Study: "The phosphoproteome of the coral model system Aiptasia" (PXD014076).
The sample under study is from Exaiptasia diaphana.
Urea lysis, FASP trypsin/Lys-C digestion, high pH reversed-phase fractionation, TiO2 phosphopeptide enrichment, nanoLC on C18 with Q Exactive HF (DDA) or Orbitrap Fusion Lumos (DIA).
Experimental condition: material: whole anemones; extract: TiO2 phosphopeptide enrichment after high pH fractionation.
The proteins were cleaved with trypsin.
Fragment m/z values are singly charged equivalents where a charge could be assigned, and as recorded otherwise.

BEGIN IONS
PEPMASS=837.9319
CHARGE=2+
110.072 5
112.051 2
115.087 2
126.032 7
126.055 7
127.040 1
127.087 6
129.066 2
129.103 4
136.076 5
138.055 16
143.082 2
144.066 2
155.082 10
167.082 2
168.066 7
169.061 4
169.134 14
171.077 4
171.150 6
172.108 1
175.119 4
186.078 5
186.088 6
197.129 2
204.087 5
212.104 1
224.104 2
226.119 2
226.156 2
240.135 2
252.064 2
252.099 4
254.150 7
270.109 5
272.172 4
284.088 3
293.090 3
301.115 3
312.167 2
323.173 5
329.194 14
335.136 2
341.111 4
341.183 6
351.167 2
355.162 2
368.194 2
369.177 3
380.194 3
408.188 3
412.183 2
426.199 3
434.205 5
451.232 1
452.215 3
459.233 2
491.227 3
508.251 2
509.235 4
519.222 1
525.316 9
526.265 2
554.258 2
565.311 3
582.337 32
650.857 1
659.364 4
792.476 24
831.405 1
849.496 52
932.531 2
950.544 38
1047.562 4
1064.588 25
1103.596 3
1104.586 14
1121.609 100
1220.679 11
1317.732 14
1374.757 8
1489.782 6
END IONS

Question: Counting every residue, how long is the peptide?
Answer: Its length is 18 residues.

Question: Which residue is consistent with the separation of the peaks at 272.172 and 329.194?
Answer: The residue matching the gap of 57.022 is glycine (G), residue mass 57.021.

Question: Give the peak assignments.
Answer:
127.09: internal GP-CO
155.08: internal GP
169.06: b2-NH3
169.13: internal PV-CO
175.12: y1
186.09: b2
197.13: internal PV
254.15: internal GPV
270.11: internal DGP
272.17: y2
284.09: b3-NH3
301.12: b3
312.17: y3-NH3
329.19: y3
341.11: b4-NH3
368.19: internal PVGN
369.18: internal DGPV
525.32: y5
526.27: a6
554.26: b6
565.31: y6-NH3
582.34: y6
650.86: y14-NH3²⁺
659.36: y14²⁺
792.48: y8
849.50: y9
932.53: y10-H2O
950.54: y10
1047.56: y11-NH3
1064.59: y11
1103.60: y12-H2O
1104.59: y12-NH3
1121.61: y12
1220.68: y13
1317.73: y14
1374.76: y15
1489.78: y16

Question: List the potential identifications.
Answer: GQDGPVGNTGPIGPVGPR, probability 99%

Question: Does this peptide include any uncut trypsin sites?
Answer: Count: 0.

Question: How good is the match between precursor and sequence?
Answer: The theoretical value, m/z 837.9315, yields a relative error of +0.4 ppm.

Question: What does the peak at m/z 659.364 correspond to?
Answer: The peak at m/z 659.364 is y14²⁺: the last 14 residues (PVGNTGPIGPVGPR), charge 2+.

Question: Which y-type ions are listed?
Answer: y1, y2, y3, y5, y6, y8, y9, y10, y11, y12, y13, y14, y15 and y16.